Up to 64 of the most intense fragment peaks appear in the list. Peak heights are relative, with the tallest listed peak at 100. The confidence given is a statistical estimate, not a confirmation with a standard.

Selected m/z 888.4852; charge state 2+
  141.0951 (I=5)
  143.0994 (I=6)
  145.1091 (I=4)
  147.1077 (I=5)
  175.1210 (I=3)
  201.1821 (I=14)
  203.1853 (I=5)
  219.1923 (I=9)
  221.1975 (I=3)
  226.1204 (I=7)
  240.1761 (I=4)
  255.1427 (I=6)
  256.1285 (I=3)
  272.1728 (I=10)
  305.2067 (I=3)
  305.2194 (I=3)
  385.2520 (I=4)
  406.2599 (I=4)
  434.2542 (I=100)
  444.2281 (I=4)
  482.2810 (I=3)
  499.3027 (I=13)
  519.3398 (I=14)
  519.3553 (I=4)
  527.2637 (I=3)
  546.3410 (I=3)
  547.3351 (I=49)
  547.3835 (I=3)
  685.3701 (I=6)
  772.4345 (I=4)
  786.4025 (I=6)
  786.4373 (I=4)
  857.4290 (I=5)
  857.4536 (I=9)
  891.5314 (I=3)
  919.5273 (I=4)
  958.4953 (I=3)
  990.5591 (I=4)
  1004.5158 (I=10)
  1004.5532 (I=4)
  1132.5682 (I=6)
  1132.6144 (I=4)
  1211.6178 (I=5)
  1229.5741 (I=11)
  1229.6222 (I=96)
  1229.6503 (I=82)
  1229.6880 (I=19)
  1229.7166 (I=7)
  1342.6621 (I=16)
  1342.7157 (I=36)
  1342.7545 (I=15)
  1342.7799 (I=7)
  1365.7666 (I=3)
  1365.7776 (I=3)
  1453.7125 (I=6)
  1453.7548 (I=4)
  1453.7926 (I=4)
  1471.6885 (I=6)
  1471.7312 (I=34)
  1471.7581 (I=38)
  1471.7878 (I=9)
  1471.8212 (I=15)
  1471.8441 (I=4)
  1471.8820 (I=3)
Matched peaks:
* 434.2542 = b1+
* 1229.6222 = y11+
* 547.3351 = b2+
* 1342.7157 = y12+
* 519.3398 = a2+
* 499.3027 = y4+
* 1004.5158 = y9+
* 272.1728 = y2+
* 857.4536 = y8+
* 226.1204 = internal-PQ
* 786.4025 = y7+
* 1132.5682 = y10+
* 255.1427 = y2-NH3+
* 685.3701 = y6+
* 1211.6178 = y11-H2O+
* 406.2599 = a1+
* 919.5273 = b5+
* 990.5591 = b6+
* 385.2520 = y3+
* 444.2281 = internal-PQFA
* 175.1210 = y1+
* 891.5314 = a5+
* 482.2810 = y4-NH3+
Proposed peptide: [+304.2054]-ELPQFATGENLPR
Est. probability: 99%
Mods: an iTRAQ 8-plex tag on the N-terminus | Elemental formula: C72[13C]7H126N21[15N]O24 | Monoisotopic mass: 1774.9521 Da | Precursor mass error: +2.1 ppm | Intensity explained: 51% | Cleavages seen: 11 of 12 | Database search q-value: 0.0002 | Source protein: Apoptosis inhibitor 5 (API5, A0ABI7ZNT8) | Protein positions: 85-97 | Observed mass: 1774.956 Da | Residues the ladder does not order: G8-E9

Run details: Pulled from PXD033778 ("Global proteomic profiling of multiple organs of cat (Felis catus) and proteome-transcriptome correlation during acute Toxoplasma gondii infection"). Sampled organism(s): Felis catus. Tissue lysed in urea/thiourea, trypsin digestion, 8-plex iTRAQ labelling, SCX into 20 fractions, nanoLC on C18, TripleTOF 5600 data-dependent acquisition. Sample details: time: 7 days post-infection. Proteins were subjected to digestion with trypsin. Tandem mass spectra were obtained on TripleTOF 5600.